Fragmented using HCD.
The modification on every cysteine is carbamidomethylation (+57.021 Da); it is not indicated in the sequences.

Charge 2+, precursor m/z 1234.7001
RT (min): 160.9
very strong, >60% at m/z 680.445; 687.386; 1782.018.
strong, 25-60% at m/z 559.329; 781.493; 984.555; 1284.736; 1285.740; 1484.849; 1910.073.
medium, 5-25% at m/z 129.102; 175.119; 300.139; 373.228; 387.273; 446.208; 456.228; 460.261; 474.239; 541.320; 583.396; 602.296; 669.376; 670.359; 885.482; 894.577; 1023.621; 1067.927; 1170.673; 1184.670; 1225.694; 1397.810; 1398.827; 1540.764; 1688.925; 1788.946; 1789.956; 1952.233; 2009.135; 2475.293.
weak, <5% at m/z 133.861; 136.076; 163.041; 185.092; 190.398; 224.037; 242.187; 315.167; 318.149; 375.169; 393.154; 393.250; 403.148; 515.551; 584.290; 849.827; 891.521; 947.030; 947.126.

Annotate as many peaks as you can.
175.119 y1 | 387.273 y3 | 583.396 y5 | 680.445 y6 | 781.493 y7 | 894.577 y8 | 1023.621 y9 | 1284.736 y12 | 1397.810 y13 | 1484.849 y14 | 1782.018 y17 | 891.521 y17^2 | 1910.073 y18 | 2009.135 y19 | 242.187 b2 | 373.228 b3 | 460.261 b4 | 559.329 b5 | 687.386 b6 | 885.482 b8 | 984.555 b9 | 1184.670 b11 | 1788.946 b17 | 947.030 y18-NH3^2 | 541.320 b5-H2O | 669.376 b6-H2O | 670.359 b6-NH3 | 1225.694 p-H2O^2 | 300.139 internal MSV-H2O | 315.167 internal SVQ | 318.149 internal MSV | 393.250 internal PPVV | 446.208 internal MSVQ | 1285.740 y12 iso1 | 1789.956 b17 iso1

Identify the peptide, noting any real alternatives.
LKMSVQPTVSLGGFEITPPVVLR 0.99

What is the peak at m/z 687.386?
The peak at m/z 687.386 comes from b6, that is, the first 6 residues (LKMSVQ), charge 1+.

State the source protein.
Nucleophosmin (NPM1, P06748), residues 79 to 101.